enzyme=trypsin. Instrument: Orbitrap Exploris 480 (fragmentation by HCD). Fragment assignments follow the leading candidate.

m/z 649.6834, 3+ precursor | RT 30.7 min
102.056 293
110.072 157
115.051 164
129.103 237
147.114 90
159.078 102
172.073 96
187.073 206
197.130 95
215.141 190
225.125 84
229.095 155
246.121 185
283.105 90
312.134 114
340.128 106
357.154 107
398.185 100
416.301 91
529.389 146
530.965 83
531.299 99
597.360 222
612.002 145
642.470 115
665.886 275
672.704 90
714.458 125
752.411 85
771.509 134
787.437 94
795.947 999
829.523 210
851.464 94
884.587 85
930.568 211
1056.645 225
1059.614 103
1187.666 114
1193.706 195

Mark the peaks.
* 102.056 = imm E
* 110.072 = imm H
* 115.051 = b2
* 172.073 = b3
* 229.095 = b4
* 340.128 = b5-NH3
* 357.154 = b5
* 398.185 = int. PYH
* 416.301 = y3
* 529.389 = y4
* 597.360 = y10++
* 642.470 = y5
* 665.886 = y11++
* 771.509 = y6
* 787.437 = y13-NH3++
* 795.947 = y13++
* 851.464 = y14-NH3++
* 884.587 = y7
* 1056.645 = y9
* 1193.706 = y10

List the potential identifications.
GGGGQPYHHGDIELLKLR
Reliability: 99%

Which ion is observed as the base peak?
m/z: 795.947 | Ion: y13++ | Description: the last 13 residues (PYHHGDIELLKLR), charge 2+

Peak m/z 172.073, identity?
m/z 172.073 is b3: the first 3 residues (GGG), charge 1+.